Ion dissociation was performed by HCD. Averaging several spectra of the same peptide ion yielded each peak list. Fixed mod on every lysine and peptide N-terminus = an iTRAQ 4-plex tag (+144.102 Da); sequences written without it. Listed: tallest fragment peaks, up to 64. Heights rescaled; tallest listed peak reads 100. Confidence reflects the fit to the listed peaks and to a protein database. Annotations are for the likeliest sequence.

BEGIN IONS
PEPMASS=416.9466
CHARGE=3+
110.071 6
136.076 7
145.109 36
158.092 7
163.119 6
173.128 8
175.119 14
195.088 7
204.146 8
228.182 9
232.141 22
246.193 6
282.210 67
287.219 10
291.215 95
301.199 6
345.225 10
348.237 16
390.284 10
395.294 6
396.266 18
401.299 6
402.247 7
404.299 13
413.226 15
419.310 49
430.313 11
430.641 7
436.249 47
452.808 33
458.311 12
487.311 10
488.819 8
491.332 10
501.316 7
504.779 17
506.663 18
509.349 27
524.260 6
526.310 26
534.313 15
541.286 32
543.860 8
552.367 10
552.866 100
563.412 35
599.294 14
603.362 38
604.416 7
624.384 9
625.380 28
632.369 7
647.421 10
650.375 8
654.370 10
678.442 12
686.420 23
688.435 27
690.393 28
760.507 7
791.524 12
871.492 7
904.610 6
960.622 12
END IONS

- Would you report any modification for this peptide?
  The answer is no.

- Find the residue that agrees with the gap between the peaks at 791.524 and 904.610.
  The difference is 113.086, which corresponds to leucine or isoleucine (L/I), residue mass 113.084.

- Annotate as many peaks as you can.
  291.215 [y1 +K], 563.412 [y2 +K], 282.210 [y2²⁺], 678.442 [y3 +D], 791.524 [y4 +L], 396.266 [y4²⁺], 904.610 [y5 +L], 452.808 [y5²⁺], 509.349 [y6²⁺ +L], 232.141 [b1 +S], 345.225 [b2 +L], 458.311 [b3 +L], 686.420 [b5 +LD], 204.146 [a1], 430.313 [a3], 501.316 [LDK internal], 145.109 [intact tag]

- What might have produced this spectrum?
  * SLLLDKK | very high, 99%

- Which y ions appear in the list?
  y1, y2, y3, y4, y5 and y6.

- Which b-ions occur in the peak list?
  b1, b2, b3 and b5.